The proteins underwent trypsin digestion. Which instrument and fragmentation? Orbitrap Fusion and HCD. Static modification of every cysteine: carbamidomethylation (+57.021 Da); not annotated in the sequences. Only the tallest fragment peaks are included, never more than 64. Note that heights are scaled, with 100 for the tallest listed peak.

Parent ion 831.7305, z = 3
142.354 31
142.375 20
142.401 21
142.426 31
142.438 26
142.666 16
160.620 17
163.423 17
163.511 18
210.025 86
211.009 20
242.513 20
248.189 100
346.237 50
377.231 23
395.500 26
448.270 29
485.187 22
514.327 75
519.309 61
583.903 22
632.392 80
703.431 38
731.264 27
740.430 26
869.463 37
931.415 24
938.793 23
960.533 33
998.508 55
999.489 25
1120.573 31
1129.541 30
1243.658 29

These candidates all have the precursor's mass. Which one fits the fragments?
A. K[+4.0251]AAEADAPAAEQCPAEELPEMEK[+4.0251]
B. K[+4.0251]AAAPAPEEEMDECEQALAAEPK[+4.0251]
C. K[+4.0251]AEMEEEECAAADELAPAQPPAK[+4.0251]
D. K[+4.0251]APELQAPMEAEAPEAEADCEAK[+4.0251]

B, namely K[+4.0251]AAAPAPEEEMDECEQALAAEPK[+4.0251].

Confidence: 99%
Assignments: [(248.189, "y2"), (377.231, "y3"), (448.270, "y4"), (519.309, "y5"), (632.392, "y6"), (703.431, "y7"), (960.533, "y9"), (1120.573, "y10"), (346.237, "b4"), (514.327, "b6"), (740.430, "b8"), (869.463, "b9"), (998.508, "b10"), (1129.541, "b11"), (931.415, "b17 2+"), (485.187, "internal PEEE")]